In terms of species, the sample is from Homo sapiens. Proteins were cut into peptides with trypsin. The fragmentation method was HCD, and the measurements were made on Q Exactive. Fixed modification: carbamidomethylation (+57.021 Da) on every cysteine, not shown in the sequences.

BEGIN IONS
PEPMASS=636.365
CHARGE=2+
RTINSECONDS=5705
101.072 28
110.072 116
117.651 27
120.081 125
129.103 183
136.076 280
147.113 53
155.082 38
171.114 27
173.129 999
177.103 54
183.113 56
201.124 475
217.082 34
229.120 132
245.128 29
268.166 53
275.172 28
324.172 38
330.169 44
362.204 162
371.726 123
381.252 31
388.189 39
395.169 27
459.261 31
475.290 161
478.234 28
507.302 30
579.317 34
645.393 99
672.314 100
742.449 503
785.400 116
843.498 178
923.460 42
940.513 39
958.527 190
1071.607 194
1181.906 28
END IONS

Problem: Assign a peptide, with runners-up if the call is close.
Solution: SIIDTPGILSGAK
P(correct): 0.99

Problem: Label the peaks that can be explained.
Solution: 129.103 [y1-H2O]; 147.113 [y1]; 155.082 [internal PG]; 171.114 [internal GI]; 173.129 [a2]; 183.113 [b2-H2O]; 201.124 [b2]; 217.082 [internal DT]; 229.120 [internal ID]; 268.166 [internal PGI]; 275.172 [y3]; 330.169 [internal IDT]; 362.204 [y4]; 371.726 [y8^2]; 381.252 [internal PGIL]; 475.290 [y5]; 645.393 [y7]; 742.449 [y8]; 843.498 [y9]; 940.513 [y10-H2O]; 958.527 [y10]; 1071.607 [y11]